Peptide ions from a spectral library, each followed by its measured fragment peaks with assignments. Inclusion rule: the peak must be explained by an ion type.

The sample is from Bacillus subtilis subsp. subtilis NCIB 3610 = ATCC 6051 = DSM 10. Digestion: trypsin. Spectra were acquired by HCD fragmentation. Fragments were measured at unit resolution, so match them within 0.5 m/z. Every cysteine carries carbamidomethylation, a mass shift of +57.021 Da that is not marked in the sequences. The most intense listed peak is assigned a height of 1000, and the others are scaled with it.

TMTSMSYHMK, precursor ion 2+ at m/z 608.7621
205.1  1000 "a2+"; 215.1  61 "b2-H2O+"; 233.1  405 "b2+"; 278.2  167 "y2+"; 316.2  58 "b3-H2O+"; 334.1  112 "b3+";
403.3  97 "b4-H2O+"; 415.2  390 "y3+"; 416.1  66 "y3+ iso1"; 493.0  85 "y8++"; 534.3  60 "b5-H2O+"; 578.3  211 "y4+";
599.7  125 "p-H2O++"; 665.2  306 "y5+"; 666.2  70 "y5+ iso1"; 883.3  372 "y7+"; 884.3  161 "y7+ iso1"; 984.4  921 "y8+";
985.5  302 "y8+ iso1"
Confidence in the match: very high, 99%

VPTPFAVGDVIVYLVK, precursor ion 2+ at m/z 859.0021
228.1  119 "y2-H2O+"; 229.1  120 "y2-NH3+"; 246.2  394 "y2+"; 280.2  120 "b3-H2O+"; 298.2  528 "b3+"; 359.3  211 "y3+";
514.2  267 "a5+"; 522.3  277 "y4+"; 613.3  264 "b6+"; 621.3  178 "y5+"; 710.5  1000 "y13++"; 712.3  190 "b7+";
734.4  157 "y6+"; 761.1  245 "y14++"; 833.5  208 "y7+"; 884.5  118 "b9+"; 983.4  191 "b10+"; 1005.5  620 "y9+";
1006.5  329 "y9+ iso1"; 1096.5  224 "b11+"; 1104.6  337 "y10+"; 1105.6  153 "y10+ iso1"; 1175.7  426 "y11+"; 1176.7  227 "y11+ iso1";
1195.6  277 "b12+"
Confidence in the match: very high, 99%

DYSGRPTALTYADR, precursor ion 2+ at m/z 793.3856
251.1  249 "a2+"; 273.1  76 "y2-NH3+"; 279.1  120 "b2+"; 290.2  33 "y2+"; 344.1  68 "y3-NH3+"; 361.2  28 "y3+";
366.1  40 "b3+"; 405.1  22 "b4-H2O+"; 504.3  46 "y9++"; 507.2  30 "y4-NH3+"; 524.2  47 "y4+"; 551.2  43 "a5+";
579.2  179 "b5+"; 580.2  25 "b5+ iso1"; 625.2  70 "y5+"; 654.4  56 "y12++"; 736.0  1000 "y13++"; 784.7  270 "p-H2O++";
809.3  48 "y7+"; 810.3  20 "y7+ iso1"; 848.3  36 "b8+"; 910.4  44 "y8+"; 961.4  47 "b9+"; 989.5  20 "y9-H2O+";
990.4  27 "y9-NH3+"; 1044.4  33 "b10-H2O+"; 1062.4  47 "b10+"; 1063.4  40 "b10+ iso1"
Confidence in the match: very high, 99%

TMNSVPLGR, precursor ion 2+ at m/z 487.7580
205.1  513 "a2+"; 232.1  43 "y2+"; 233.1  211 "b2+"; 345.2  32 "y3+"; 347.2  51 "b3+"; 416.2  198 "b4-H2O+";
425.2  163 "y4-NH3+"; 434.1  47 "b4+"; 442.2  1000 "y4+"; 443.1  196 "y4+ iso1"; 505.2  29 "a5+"; 515.1  29 "b5-H2O+";
533.2  117 "b5+"; 541.3  165 "y5+"; 542.3  41 "y5+ iso1"; 628.3  280 "y6+"; 629.2  77 "y6+ iso1"; 725.3  151 "b7-H2O+ or y7-NH3+";
742.3  983 "y7+"
Confidence in the match: very high, 99%

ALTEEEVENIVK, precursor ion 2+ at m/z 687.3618
246.2  373 "y2+"; 268.1  306 "b3-H2O+"; 286.2  337 "b3+"; 359.2  400 "y3+"; 397.2  172 "b4-H2O+"; 456.2  441 "y4-NH3+";
473.3  401 "y4+"; 527.2  183 "b5-NH3+"; 586.3  228 "y10-H2O++"; 602.3  504 "y5+"; 701.4  417 "y6+"; 702.3  165 "y6+ iso1";
830.4  490 "y7+"; 831.5  239 "y7+ iso1"; 959.5  1000 "y8+"; 960.5  272 "y8+ iso1"; 1088.5  432 "y9+"; 1089.6  165 "y9+ iso1";
1189.6  631 "y10+"; 1190.7  338 "y10+ iso1"
Confidence in the match: very high, 99%

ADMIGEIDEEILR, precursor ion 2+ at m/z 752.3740
288.1  74 "y2+"; 318.1  430 "b3+"; 401.2  129 "y3+"; 403.2  71 "a4+"; 431.1  62 "b4+"; 530.3  64 "y4+";
659.2  179 "y5+"; 774.3  236 "y6+"; 887.5  288 "y7+"; 974.3  110 "b9+"; 1016.4  103 "y8+"; 1017.5  62 "y8+ iso1";
1073.5  1000 "y9+"; 1074.6  342 "y9+ iso1"; 1186.6  156 "y10+"
Confidence in the match: very high, 99%